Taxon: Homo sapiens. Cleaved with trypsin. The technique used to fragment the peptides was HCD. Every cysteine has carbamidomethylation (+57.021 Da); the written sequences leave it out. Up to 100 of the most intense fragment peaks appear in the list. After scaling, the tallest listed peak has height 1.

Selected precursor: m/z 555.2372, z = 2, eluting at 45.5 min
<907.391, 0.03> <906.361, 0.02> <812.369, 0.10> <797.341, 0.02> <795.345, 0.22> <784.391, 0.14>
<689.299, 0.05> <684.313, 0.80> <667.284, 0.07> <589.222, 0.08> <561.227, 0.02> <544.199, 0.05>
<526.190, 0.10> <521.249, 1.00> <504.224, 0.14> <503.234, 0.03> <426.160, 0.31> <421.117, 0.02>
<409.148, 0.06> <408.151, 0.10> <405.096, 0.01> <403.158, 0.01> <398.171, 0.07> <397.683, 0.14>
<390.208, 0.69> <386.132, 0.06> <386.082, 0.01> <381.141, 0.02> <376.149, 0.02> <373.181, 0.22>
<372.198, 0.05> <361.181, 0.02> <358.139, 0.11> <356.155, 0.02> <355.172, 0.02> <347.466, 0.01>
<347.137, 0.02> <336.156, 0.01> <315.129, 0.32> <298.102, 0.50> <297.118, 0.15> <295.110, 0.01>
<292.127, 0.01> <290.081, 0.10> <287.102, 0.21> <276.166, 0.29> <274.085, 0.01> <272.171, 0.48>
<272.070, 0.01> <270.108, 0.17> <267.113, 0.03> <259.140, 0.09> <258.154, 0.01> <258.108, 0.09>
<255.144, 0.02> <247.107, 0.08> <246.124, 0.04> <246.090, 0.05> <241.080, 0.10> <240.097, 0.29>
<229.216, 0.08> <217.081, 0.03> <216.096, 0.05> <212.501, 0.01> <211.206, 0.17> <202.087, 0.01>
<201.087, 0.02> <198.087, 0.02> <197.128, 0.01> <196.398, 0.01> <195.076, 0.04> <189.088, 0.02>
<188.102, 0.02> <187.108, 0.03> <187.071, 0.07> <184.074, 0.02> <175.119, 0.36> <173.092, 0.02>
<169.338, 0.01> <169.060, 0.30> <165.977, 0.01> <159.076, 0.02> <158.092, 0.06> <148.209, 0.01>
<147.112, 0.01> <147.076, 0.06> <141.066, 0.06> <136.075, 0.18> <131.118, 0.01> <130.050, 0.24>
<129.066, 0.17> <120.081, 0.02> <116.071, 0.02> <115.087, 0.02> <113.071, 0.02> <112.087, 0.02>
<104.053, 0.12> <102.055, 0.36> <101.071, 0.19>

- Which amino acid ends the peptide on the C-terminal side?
  It is arginine (R).

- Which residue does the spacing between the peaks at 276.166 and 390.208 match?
  gap=114.042; residue=asparagine (N); residue mass=114.043

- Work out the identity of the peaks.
  175.119 y_1 +R | 276.166 y_2 +T | 390.208 y_3 +N | 521.249 y_4 +M | 684.313 y_5 +Y | 812.369 y_6 +Q | 169.060 b_2 +(pyro)-QG | 298.102 b_3 +E | 426.160 b_4 +Q | 589.222 b_5 +Y | 158.092 y_1-NH3 | 258.154 y_2-H2O | 259.140 y_2-NH3 | 372.198 y_3-H2O | 373.181 y_3-NH3 | 503.234 y_4-H2O | 504.224 y_4-NH3 | 667.284 y_5-NH3 | 795.345 y_6-NH3 | 397.683 y_6-H2O++ | 398.171 y_6-NH3++ | 408.151 b_4-H2O | 141.066 a_2 | 270.108 a_3 | 561.227 a_5 | 159.076 GE-CO internal | 187.071 GE internal | 188.102 NT-CO internal | 198.087 NT-H2O internal | 216.096 NT internal | 240.097 EQ-H2O internal | 246.090 MN internal | 258.108 EQ internal | 267.113 YM-CO internal | 292.127 QY internal | 295.110 YM internal | 297.118 GEQ-H2O internal | 315.129 GEQ internal | 347.137 MNT internal | 101.071 imm Q | 102.055 imm E | 104.053 imm M | 112.087 imm R-NH3 | 136.075 imm Y

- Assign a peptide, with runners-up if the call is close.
  #1 (pyro)-QGEQYMNTR - 0.99